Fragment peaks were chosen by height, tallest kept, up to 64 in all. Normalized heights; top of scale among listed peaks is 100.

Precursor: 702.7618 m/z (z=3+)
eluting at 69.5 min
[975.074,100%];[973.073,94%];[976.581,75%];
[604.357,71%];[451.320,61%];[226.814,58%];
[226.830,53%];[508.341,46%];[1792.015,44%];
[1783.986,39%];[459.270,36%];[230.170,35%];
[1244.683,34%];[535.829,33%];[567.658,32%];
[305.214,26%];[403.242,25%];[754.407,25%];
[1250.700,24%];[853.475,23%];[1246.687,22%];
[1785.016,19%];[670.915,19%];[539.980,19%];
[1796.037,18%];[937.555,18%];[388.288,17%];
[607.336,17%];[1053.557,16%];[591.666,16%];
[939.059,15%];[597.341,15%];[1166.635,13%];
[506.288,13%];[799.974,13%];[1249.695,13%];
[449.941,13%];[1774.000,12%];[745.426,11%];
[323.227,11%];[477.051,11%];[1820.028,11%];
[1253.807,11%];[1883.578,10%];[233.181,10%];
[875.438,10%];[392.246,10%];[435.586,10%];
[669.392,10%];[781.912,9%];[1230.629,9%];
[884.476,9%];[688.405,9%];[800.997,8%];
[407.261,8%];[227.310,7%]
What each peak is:
451.320: y1
508.341: y2
1253.807: y6
800.997: y9^2
392.246: b1
506.288: b2
607.336: b3
754.407: b4
853.475: b5
1053.557: b7
1166.635: b8
799.974: b9^2
305.214: tag ion
Proposed peptide: [TMTpro]-SNTFVAELK[TMTpro]GK[TMTpro]
Estimated confidence: 0.99
Elemental formula: C77[13C]21H163N17[15N]6O26
Intensity explained: 20%
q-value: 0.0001
Measured neutral mass: 2105.264 Da
Stretches of unproven order: A6-E7

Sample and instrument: Proteins were proteolysed with trypsin. For these measurements the instrument was Orbitrap Fusion Lumos.